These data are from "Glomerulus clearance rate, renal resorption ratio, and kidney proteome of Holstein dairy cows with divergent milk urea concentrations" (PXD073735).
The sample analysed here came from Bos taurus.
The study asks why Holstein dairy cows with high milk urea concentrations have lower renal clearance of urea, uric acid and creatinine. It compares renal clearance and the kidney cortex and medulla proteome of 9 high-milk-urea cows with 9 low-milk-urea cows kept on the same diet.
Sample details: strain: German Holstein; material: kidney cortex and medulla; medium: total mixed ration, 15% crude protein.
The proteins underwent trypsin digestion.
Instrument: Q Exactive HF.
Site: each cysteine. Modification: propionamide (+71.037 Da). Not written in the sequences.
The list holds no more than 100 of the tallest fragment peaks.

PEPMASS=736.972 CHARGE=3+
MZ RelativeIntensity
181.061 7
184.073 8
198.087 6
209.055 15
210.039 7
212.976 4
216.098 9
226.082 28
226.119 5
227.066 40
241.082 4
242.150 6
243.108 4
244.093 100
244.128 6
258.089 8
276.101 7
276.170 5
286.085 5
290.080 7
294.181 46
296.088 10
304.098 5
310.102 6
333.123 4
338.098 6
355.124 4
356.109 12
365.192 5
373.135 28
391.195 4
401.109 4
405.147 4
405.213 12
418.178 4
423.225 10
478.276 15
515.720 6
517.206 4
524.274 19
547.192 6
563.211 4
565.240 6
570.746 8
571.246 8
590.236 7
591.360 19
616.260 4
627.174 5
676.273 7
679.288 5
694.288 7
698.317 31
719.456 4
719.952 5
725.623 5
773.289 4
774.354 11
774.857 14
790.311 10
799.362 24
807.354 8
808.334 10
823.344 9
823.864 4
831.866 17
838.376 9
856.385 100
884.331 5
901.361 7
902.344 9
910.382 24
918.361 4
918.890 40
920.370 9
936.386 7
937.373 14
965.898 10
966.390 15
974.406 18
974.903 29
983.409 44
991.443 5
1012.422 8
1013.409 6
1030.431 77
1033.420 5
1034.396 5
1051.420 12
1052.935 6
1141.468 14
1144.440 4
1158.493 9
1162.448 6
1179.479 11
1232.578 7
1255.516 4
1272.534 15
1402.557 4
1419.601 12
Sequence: DQECDKFNQCGTCTEFK
Probability: 99%
Backbone bonds with an ion: 14 of 16 | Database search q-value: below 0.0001 | Protein match: Cathepsin Z (CTSZ, P05689) | Location: 162-178 | Organism: Bos taurus | Neutral mass: 2207.894 Da
Fragment assignments: 216.098 a2, 226.082 b2-H2O, 227.066 b2-NH3, 243.108 int. NQ, 244.093 b2, 244.128 int. DK, 258.089 int. TC-H2O, 276.101 int. TC, 276.170 y2-H2O, 286.085 int. EC-H2O, 290.080 int. CD, 294.181 y2, 304.098 int. EC, 333.123 int. CGT, 355.124 b3-H2O, 356.109 b3-NH3, 373.135 b3, 391.195 int. DKF, 405.147 int. CTE, 405.213 y3-H2O, 418.178 int. CDK, 423.225 y3, 515.720 y8 2+, 517.206 b8-H2O 2+, 524.274 y4, 570.746 y9-H2O 2+, 571.246 y9-H2O 2+ 13C, 590.236 b9 2+, 698.317 y5, 774.354 y12 2+, 774.857 y12 2+ 13C, 790.311 b6, 799.362 y6, 823.344 y13-NH3 2+, 831.866 y13 2+, 838.376 y7-H2O, 856.385 y7, 910.382 y14-NH3 2+, 918.890 y14 2+, 937.373 b7, 974.406 y15-H2O 2+, 974.903 y15-NH3 2+, 983.409 y15 2+, 1012.422 y8-H2O, 1013.409 y8-NH3, 1030.431 y8, 1034.396 b8-NH3, 1051.420 b8, 1141.468 y9-NH3, 1158.493 y9, 1162.448 b9-NH3, 1179.479 b9, 1255.516 y10-NH3, 1272.534 y10, 1419.601 y11